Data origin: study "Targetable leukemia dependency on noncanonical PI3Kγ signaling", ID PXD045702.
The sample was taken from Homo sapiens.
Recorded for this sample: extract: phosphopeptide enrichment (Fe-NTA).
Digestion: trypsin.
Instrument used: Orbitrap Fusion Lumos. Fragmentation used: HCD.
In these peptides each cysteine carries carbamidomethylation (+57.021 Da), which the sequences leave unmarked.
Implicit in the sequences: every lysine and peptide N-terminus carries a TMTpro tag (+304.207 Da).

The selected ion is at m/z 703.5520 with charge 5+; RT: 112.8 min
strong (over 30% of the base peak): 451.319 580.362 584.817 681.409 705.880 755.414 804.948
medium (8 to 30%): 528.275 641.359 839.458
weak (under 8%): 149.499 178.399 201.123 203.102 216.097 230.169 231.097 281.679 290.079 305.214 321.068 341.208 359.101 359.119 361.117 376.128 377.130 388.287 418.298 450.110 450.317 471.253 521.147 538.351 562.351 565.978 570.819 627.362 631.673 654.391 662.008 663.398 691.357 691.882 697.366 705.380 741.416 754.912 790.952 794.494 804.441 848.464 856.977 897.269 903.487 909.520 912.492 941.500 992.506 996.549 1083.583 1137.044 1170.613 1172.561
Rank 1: EQELHNLLEVVSQCCEASSSDITEK, probability 0.99
Precursor mass error: -0.7 ppm; Backbone bonds with an ion: 21 of 24; Protein: Kinesin-like protein KIF11 (KIF11, P52732); Residues: 841-865; Species: Homo sapiens; Precursor neutral mass: 3512.724 Da; Residues whose order the peaks leave open: E1-E3, C15-E16
Interpreted peaks: y1 at 451.319, y2 at 580.362, y3 at 681.409, y3++ at 341.208, y4 at 794.494, y5 at 909.520, y6 at 996.549, y7 at 1083.583, y8 at 1170.613, b3 at 691.357, b4 at 804.441, b5 at 941.500, b5++ at 471.253, b6++ at 528.275, b7++ at 584.817, b8++ at 641.359, b9++ at 705.880, b10++ at 755.414, b11++ at 804.948, b12++ at 848.464, b13++ at 912.492, b14++ at 992.506, b16++ at 1137.044, b17++ at 1172.561, y2-H2O at 562.351, y2-H2O++ at 281.679, y3-H2O at 663.398, b9-NH3++ at 697.366, b12-H2O++ at 839.458, b13-H2O++ at 903.487, int(TE-CO) at 203.102, int(SQ) at 216.097, int(TE) at 231.097, int(CE) at 290.079, int(CC) at 321.068, int(CEA) at 361.117, int(SQC) at 376.128, int(SSSD) at 377.130, int(CCE) at 450.110, int(CCEA) at 521.147, intact tag at 305.214